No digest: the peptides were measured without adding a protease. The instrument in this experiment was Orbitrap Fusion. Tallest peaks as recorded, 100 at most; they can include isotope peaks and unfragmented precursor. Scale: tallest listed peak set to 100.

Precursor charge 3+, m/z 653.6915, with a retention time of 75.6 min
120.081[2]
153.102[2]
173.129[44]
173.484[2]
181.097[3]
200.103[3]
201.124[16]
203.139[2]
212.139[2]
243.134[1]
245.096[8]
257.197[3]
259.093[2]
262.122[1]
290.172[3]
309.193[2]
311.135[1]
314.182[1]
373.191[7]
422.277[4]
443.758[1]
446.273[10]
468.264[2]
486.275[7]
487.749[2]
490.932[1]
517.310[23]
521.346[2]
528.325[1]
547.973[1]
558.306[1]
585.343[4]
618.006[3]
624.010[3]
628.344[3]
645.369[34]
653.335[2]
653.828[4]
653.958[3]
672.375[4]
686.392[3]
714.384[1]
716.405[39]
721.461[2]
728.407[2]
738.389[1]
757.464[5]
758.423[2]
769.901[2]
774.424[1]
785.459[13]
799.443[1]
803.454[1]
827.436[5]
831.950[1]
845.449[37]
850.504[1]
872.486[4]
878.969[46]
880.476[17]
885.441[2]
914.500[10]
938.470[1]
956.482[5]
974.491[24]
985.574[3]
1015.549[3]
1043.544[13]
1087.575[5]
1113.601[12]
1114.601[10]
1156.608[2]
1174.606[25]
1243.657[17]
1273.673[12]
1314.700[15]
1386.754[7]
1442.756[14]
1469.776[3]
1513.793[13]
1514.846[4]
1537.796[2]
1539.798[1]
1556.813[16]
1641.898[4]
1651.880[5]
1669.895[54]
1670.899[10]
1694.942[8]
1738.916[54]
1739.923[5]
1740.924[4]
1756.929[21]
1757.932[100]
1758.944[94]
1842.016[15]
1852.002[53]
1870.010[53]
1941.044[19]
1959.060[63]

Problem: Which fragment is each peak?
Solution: 173.129 a2, 200.103 internal AQ, 201.124 b2, 203.139 y2, 243.134 internal LE, 245.096 internal PM[Oxidation], 259.093 internal EE, 290.172 y3, 314.182 y6-H2O²⁺, 373.191 internal PM[Oxidation]K, 446.273 y4, 486.275 internal LPM[Oxidation]K, 487.749 y9²⁺, 517.310 y5, 585.343 internal PM[Oxidation]KLV, 628.344 y6-NH3, 645.369 y6, 672.375 internal PM[Oxidation]KLVS, 686.392 b6, 716.405 y7, 721.461 b7-CH4SO, 757.464 a7, 785.459 b7, 827.436 y8-H2O, 845.449 y8, 872.486 b8, 878.969 b16²⁺, 956.482 y9-H2O, 974.491 y9, 985.574 b9, 1087.575 y10, 1174.606 y11, 1243.657 b11, 1273.673 y12, 1314.700 b12, 1386.754 y13, 1442.756 b13, 1513.793 b14, 1514.846 y14, 1641.898 a15, 1651.880 b15-H2O, 1669.895 b15, 1670.899 b15 isotope, 1694.942 y16-CH4SO, 1738.916 b16-H2O, 1739.923 b16-H2O isotope, 1740.924 b16-H2O 2nd isotope, 1756.929 b16, 1842.016 a17, 1852.002 b17-H2O, 1870.010 b17, 1959.060 prec

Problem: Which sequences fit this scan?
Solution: SLPM[Oxidation]KLVSLEEAQARSLA
Confidence: 0.99
Runners-up: none found

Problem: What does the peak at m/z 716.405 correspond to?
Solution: m/z 716.405 is labelled y7, which refers to the last 7 residues (AQARSLA), charge 1+.

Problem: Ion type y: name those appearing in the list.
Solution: y2, y3, y4, y5, y6, y7, y8, y9, y10, y11, y12, y13 and y14.

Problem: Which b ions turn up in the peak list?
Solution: b2, b6, b7, b8, b9, b11, b12, b13, b14, b15, b16 and b17.

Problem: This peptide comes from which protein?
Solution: Rho GTPase-activating protein 31 (ARHGAP31, Q2M1Z3), residues 242 to 259.